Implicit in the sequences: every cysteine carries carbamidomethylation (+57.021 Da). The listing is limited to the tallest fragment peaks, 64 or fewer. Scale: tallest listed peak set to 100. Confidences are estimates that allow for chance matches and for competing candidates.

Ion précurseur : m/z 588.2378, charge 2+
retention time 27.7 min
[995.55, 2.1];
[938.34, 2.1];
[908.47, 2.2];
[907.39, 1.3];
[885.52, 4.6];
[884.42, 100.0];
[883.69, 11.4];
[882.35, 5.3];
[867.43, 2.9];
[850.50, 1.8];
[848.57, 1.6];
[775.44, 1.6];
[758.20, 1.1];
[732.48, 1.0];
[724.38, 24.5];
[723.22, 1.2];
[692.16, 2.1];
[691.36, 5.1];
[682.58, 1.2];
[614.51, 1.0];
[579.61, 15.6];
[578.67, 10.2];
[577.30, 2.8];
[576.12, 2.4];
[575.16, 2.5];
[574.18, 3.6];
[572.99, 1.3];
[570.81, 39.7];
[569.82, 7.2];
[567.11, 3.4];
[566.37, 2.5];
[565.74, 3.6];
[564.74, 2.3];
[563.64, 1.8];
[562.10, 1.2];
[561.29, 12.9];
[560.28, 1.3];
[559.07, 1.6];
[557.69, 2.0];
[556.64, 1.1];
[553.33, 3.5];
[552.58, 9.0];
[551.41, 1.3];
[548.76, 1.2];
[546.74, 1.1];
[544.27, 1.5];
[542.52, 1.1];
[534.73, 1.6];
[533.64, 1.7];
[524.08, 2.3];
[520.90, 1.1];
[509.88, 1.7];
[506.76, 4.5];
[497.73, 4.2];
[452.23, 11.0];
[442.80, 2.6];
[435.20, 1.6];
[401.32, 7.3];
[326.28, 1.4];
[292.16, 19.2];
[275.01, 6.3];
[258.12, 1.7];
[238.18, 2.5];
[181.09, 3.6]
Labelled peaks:
181.09 y1
238.18 y2
401.32 y3
561.29 y4
724.38 y5
884.42 y6
442.80 y6 2+
506.76 y7 2+
292.16 b2
452.23 b3
938.34 b6
867.43 y6-NH3
275.01 b2-NH3
579.61 precursor-H2O 2+
562.10 y4 isotope
885.52 y6 isotope
Potential peptides:
* YQCYCYGR(+6.02) | very high, 99%
Chemical formula: C44[13C]6H68N14O15S2 | Calculated mass: 1174.4631 Da | Intensity explained: 57% | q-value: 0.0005 | Species: Mus musculus | Measured neutral mass: 1174.461 Da

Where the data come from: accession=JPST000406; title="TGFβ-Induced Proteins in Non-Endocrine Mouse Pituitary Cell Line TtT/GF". The sample analysed here came from Mus musculus. Conditions of this sample: strain: TtT/GF; material: cultured cells; silac mix: vehicle (light) and TGFβ (heavy); fraction: fraction 19. The protein sample was treated with trypsin for digestion. Data acquired on LTQ Orbitrap. MS2 resolution: low (0.5 m/z tolerance).